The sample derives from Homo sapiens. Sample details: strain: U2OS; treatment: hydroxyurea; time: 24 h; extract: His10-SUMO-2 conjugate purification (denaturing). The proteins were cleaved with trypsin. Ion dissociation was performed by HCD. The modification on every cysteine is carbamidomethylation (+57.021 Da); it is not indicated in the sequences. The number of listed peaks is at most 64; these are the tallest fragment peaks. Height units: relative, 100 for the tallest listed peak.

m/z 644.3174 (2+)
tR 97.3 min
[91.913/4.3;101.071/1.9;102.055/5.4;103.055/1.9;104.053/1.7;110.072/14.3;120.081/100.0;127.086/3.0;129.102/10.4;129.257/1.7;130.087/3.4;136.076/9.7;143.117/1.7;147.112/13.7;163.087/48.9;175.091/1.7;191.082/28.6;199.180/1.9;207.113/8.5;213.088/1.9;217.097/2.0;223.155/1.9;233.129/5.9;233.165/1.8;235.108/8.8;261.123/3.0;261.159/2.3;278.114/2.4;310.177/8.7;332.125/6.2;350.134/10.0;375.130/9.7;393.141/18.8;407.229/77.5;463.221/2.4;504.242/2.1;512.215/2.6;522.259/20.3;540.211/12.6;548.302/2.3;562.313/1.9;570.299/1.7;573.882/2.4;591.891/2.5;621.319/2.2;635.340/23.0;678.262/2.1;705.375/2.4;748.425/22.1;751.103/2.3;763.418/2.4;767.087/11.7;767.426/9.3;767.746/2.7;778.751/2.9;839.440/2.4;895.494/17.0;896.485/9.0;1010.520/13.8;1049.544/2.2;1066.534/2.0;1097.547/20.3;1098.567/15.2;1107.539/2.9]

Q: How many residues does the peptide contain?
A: The peptide is 10 residues long.

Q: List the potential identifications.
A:
* [Carbamyl]-FSDFLLDPYK | almost certain, 99%

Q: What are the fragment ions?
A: y1 (147.112), y2 (310.177), y3 (407.229), y4 (522.259), y5 (635.340), y6 (748.425), y7 (895.494), y8 (1010.520), y9 (1097.547), b1 (191.082), b2 (278.114), b3 (393.141), b4 (540.211), y1-H2O (129.102), y1-NH3 (130.087), y4-H2O (504.242), b3-H2O (375.130), a1 (163.087), a4 (512.215), int(DP) (213.088), int(PY-CO) (233.129), int(FL-CO) (233.165), int(PY) (261.123), int(FL) (261.159), int(SDF-H2O) (332.125), int(SDF) (350.134), int(SDFL) (463.221), immonium F (120.081), immonium Y (136.076)

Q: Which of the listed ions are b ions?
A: b1, b2, b3 and b4.

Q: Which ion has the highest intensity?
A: For m/z 120.081, the assignment is immonium F: the immonium ion of phenylalanine.

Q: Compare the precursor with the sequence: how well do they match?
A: A theoretical m/z of 644.3164 puts the error at +1.5 ppm.

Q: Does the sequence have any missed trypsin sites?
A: Missed sites: 0.